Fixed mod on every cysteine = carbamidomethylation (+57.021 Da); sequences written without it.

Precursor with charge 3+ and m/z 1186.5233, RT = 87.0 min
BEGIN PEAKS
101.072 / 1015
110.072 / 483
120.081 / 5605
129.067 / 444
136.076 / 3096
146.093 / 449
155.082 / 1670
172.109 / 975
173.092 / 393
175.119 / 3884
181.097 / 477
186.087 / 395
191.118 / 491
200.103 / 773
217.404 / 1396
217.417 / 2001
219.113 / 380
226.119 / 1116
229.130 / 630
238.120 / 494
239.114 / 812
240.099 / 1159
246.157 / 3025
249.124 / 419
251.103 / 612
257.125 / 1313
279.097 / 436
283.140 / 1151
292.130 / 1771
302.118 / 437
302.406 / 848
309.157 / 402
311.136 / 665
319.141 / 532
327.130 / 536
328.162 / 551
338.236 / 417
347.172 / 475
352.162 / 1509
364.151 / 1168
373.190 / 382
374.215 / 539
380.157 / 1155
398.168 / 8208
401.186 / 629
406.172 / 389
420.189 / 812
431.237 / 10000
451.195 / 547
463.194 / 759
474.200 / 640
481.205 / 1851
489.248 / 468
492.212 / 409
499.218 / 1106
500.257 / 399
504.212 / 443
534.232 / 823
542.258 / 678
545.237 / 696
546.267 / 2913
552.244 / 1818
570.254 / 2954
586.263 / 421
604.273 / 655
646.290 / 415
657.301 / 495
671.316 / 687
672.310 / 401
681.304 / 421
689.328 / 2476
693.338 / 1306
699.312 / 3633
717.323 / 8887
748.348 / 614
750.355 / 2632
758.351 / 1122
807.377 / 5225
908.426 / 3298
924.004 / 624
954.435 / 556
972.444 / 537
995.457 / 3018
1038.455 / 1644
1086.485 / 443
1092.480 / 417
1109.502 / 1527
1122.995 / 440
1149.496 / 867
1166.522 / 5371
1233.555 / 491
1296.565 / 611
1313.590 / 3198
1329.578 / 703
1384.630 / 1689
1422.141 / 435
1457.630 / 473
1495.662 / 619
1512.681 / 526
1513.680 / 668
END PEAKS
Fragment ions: y(1) +R at 175.119, y(2) +A at 246.157, y(3) +Q at 374.215, y(4) +G at 431.237, y(5) +D at 546.267, y(6) +F at 693.338, y(6)^2 at 347.172, y(7) +G at 750.355, y(8) +G at 807.377, y(9) +T at 908.426, y(10) +S at 995.457, y(11) +N at 1109.502, y(12) +G at 1166.522, y(13) +F at 1313.590, y(13)^2 at 657.301, y(14) +A at 1384.630, y(15) +Q at 1512.681, b(2) +PG at 155.082, b(3) +A at 226.119, b(4) +G at 283.140, b(5) +D at 398.168, b(6) +T at 499.218, b(7) +A at 570.254, b(8) +F at 717.323, b(11) +PGT at 972.444, b(13) +GG at 1086.485, b(14) +F at 1233.555, y(2)-NH3 at 229.130, y(11)-NH3 at 1092.480, y(12)-NH3 at 1149.496, y(13)-NH3 at 1296.565, y(15)-NH3 at 1495.662, b(5)-H2O at 380.157, b(6)-H2O at 481.205, b(7)-H2O at 552.244, b(8)-H2O at 699.312, b(11)-H2O at 954.435, a(7) at 542.258, a(8) at 689.328, int GA at 129.067, int QA-CO at 172.109, int TA at 173.092, int GQ at 186.087, int AF-CO at 191.118, int QA at 200.103, int AF at 219.113, int TF at 249.124, int DY-CO at 251.103, int QQ at 257.125, int DY at 279.097, int YQ at 292.130, int FGN at 319.141, int QQA at 328.162, int TFD at 364.151, int AFPG at 373.190, int FGNS at 406.172, int YQQ at 420.189, imm. Q at 101.072, imm. F at 120.081, imm. Y at 136.076, y(15) iso1 at 1513.680
Proposed peptides:
1) PGAGDTAFPGTGGFSATFDYQQAFGNSTGGFDGQAR, 98%
Modifications: none; Molecular formula: C156H217N43O54; Share of listed intensity explained: 81%; Backbone bonds with an ion: 25 of 35; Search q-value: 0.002; Protein match: RNA-binding protein 14 (RBM14, Q96PK6); Residues: 168-203; Taxon: Homo sapiens; Order not shown by the fragments: P1-G2, P9-T11, S15-Q21

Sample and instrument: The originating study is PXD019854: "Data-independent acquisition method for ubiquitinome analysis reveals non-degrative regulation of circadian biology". Species sampled: Homo sapiens. Sample conditions: strain: U2OS; material: cells; treatment: MG132 (proteasome inhibitor); dose: 10 µM; time: 4 h; medium: DMEM with 10% fetal bovine serum; extract: diGly (K-ε-GG) antibody enrichment; fraction: pool P1. Peptides were produced with trypsin as the protease. The instrument in this experiment was Q Exactive; ions were fragmented by HCD.